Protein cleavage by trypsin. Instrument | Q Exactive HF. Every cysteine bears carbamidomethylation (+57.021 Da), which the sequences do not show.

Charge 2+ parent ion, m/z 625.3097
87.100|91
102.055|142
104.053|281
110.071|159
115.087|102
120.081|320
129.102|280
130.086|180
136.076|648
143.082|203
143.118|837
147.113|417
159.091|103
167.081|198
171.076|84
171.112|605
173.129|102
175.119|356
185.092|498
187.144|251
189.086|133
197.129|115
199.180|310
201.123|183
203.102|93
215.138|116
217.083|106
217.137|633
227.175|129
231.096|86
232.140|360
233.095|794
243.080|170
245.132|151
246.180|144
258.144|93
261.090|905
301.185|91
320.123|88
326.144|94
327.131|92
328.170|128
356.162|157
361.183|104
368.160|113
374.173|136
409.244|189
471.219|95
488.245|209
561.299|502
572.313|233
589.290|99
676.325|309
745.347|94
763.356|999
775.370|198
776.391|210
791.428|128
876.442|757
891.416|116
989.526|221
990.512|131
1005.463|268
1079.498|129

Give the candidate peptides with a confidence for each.
VASTDGFYYVK [almost certain]

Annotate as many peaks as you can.
| m/z | ion |
|---|---|
| 120.081 | imm F |
| 129.102 | y1-H2O |
| 130.086 | y1-NH3 |
| 136.076 | imm Y |
| 143.118 | a2 |
| 147.113 | y1 |
| 171.112 | b2 |
| 246.180 | y2 |
| 258.144 | b3 |
| 320.123 | internal DGF |
| 368.160 | internal GFY |
| 409.244 | y3 |
| 572.313 | y4 |
| 776.391 | y6 |
| 891.416 | y7 |
| 1079.498 | y9 |

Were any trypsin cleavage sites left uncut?
Zero missed sites.

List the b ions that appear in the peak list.
b2 and b3.